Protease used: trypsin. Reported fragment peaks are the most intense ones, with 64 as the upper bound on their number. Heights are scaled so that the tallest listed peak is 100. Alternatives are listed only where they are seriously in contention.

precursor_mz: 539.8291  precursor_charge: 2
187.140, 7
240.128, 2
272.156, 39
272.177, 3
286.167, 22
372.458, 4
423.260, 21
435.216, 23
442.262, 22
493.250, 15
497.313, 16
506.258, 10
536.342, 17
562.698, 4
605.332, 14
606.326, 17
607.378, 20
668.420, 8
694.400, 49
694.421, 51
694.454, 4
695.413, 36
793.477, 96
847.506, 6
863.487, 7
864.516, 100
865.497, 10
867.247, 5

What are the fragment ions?
423.260 (y3+), 536.342 (y4+), 607.378 (y5+), 694.421 (y6+), 793.477 (y7+), 864.516 (y8+)

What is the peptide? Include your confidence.
TIAVSALYIK
How sure: near certain, 99%
Other contenders: none close

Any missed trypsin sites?
The peptide contains none.

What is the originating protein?
Hypoxanthine phosphoribosyltransferase (HGPRT, O96085), residues 167 to 176.